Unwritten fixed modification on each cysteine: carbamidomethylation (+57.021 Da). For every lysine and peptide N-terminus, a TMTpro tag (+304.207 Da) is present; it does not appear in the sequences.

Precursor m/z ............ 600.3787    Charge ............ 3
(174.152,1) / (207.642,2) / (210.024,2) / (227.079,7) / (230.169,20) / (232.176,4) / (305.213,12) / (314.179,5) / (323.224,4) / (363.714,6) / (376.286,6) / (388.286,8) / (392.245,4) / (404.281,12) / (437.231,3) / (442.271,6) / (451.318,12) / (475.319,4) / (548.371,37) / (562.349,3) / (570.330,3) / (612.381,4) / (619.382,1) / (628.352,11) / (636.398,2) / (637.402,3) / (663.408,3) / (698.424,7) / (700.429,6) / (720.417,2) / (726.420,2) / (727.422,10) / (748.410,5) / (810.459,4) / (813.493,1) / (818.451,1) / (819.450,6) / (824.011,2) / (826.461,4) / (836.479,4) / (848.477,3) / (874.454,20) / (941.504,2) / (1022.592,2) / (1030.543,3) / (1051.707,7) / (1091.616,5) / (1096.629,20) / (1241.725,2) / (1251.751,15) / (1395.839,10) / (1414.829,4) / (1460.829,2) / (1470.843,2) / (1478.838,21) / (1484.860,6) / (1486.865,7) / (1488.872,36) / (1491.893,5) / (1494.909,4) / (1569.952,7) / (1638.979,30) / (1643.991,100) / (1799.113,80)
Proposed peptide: VASGEAKPK
Probability: 99%
Mods: only the fixed ones | Calculated mass: 1798.1134 Da | Error: +0.5 ppm | Matched intensity: 35% | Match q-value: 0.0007 | Protein: Histone H1.5 (H1-5, D3ZBN0) | Location: 110-118 | Protein's organism: Rattus norvegicus | Precursor neutral mass: 1798.114 Da | Order taken from the database: G4-E5
Fragment ions: 305.213 = cleaved tag; 376.286 = a1; 404.281 = b1; 442.271 = y7+++; 451.318 = y1; 475.319 = b2; 548.371 = y2; 562.349 = b3; 698.424 = y8++; 720.417 = a5; 748.410 = b5; 819.450 = b6; 1051.707 = y4; 1251.751 = b7; 1395.839 = y8; 1799.113 = precursor

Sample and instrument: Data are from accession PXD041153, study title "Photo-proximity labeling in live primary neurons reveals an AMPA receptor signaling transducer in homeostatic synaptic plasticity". The specimen is from Rattus norvegicus. Photo-proximity labeling with antibody-conjugated flavin photocatalysts was used in live primary rat neurons to biotinylate and recover proteins near the GluA1 subunit of AMPA receptors. Enriched proteins were quantified by TMT multiplexed proteomics to find interactors, leading to a calcium sensor involved in homeostatic plasticity. Sample details: material: primary neurons. Proteolysis was carried out with trypsin. Instrument of acquisition: Orbitrap Exploris 480. Peaks come from MaxQuant's processed lists, in which most multiply charged fragments are given as 1+.